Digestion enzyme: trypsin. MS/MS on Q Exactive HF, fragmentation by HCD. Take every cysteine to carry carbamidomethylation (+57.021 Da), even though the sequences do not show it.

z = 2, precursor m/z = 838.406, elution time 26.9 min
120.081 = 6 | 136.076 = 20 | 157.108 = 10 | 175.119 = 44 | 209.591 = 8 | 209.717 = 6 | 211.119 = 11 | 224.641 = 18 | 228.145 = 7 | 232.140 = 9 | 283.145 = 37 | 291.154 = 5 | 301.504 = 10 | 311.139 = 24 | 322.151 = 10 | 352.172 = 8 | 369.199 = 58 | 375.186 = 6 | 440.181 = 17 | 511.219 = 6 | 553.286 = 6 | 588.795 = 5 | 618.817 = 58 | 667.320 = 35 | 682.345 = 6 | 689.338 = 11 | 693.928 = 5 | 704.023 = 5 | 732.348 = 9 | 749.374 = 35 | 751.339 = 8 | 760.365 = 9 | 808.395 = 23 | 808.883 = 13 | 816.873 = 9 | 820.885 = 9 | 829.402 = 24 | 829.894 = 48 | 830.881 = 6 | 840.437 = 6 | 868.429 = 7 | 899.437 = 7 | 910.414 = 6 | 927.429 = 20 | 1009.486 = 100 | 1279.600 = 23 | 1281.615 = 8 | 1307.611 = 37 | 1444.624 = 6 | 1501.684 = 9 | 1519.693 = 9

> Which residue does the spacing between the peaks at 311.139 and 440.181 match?
The observed gap, 129.042, agrees with the residue mass of glutamate (E), 129.043.

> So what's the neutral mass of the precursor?
Evaluating 2 × (m/z − 1.00728) gives 1674.797 Da.

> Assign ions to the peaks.
175.12 [y1], 232.14 [y2], 369.20 [y3], 749.37 [y7], 375.19 [y7 2+], 1009.49 [y9], 618.82 [y11 2+], 311.14 [b2], 440.18 [b3], 511.22 [b4], 667.32 [b5], 927.43 [b7], 1307.61 [b11], 1501.68 [b13], 751.34 [b13 2+], 157.11 [y1-H2O], 352.17 [y3-NH3], 732.35 [y7-NH3], 910.41 [b7-NH3], 283.15 [a2], 899.44 [a7], 829.40 [prec-H2O 2+], 829.89 [prec-NH3 2+], 228.15 [AR internal], 120.08 [immonium F], 136.08 [immonium Y]

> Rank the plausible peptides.
1. YFEARPYPPGEHGR [99%]

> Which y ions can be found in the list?
y1, y2, y3, y7, y9 and y11.

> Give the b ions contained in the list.
b2, b3, b4, b5, b7, b11 and b13.